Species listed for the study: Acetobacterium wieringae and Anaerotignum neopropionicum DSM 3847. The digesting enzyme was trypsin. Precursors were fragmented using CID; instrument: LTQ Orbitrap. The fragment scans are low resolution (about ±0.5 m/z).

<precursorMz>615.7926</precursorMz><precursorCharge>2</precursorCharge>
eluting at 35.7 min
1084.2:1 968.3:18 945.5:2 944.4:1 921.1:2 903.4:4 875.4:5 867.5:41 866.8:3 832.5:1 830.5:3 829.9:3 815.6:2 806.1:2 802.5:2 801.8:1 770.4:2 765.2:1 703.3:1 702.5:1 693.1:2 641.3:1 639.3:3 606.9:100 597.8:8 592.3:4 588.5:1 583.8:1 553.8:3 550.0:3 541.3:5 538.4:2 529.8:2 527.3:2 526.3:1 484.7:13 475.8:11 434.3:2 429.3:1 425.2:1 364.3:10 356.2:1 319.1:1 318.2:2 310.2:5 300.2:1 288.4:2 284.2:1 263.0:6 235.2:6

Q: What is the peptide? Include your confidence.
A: DFTPTMLDYK
Match confidence: 98%
Close rivals: none

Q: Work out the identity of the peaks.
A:
| m/z | ion |
|---|---|
| 235.2 | a2+ |
| 263.0 | b2+ |
| 310.2 | y2+ |
| 364.3 | b3+ |
| 475.8 | y8-H2O++ |
| 484.7 | y8++ |
| 538.4 | y4+ |
| 606.9 | precursor-H2O++ |
| 867.5 | y7+ |
| 903.4 | b8-H2O+ |
| 968.3 | y8+ |